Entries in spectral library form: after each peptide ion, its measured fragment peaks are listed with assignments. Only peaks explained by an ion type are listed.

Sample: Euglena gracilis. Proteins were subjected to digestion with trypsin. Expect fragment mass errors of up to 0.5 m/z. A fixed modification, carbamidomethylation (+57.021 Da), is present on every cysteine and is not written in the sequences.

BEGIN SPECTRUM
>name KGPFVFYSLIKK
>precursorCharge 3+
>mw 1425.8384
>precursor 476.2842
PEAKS
1) "275.19","11" y2
2) "370.25","9" y3-H2O
3) "430.21","9" b4
4) "449.72","10" y7²⁺
5) "501.34","22" y4
6) "529.28","38" b5
7) "588.38","82" y5
8) "589.38","12" y5 isotope
9) "621.30","9" y10²⁺
10) "650.35","12" y11²⁺
11) "676.36","100" b6
12) "677.36","57" b6 isotope
13) "751.46","66" y6
14) "752.46","17" y6 isotope
15) "898.52","21" y7
16) "899.52","9" y7 isotope
END SPECTRUM
Est. probability: 0.99